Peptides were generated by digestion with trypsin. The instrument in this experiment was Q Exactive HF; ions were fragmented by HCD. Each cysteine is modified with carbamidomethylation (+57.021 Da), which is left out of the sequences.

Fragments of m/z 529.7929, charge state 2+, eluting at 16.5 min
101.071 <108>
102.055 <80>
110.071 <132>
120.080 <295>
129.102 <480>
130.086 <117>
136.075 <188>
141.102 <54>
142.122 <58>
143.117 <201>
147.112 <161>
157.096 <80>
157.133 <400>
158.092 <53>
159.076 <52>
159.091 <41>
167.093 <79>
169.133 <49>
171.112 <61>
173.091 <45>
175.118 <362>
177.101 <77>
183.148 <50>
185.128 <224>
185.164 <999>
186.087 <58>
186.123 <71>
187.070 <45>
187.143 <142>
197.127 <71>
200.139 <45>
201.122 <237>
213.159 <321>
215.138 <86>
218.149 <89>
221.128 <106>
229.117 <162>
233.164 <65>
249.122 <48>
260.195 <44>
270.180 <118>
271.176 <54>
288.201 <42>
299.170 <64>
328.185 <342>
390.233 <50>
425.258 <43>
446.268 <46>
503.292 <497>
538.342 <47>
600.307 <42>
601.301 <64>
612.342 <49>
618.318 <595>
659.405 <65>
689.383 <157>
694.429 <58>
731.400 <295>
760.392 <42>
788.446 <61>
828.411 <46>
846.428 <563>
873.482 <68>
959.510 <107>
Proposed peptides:
1. VLDLN[Deamidated]GGTLR [very high, 99%]
Chemical formula: C45H79N13O16; Precursor error: -5.2 ppm; Explained intensity: 54%; Bonds covered: 8 of 9; Precursor neutral mass: 1057.571 Da; Order not fixed by the main ion series: G7-T8
Matched peaks: {"y1-NH3": 158.09, "int(GT)": 159.08, "y1": 175.12, "a2": 185.16, "int(TL-CO)": 187.14, "int(TL-H2O)": 197.13, "int(LD-CO)": 201.12, "b2": 213.16, "int(TL)": 215.14, "int(LD)": 229.12, "y2-NH3": 271.18, "y2": 288.20, "b3": 328.19, "y4": 446.27, "y5": 503.29, "y6-H2O": 600.31, "y6": 618.32, "y7": 731.40, "y8-H2O": 828.41, "y8": 846.43, "y9": 959.51}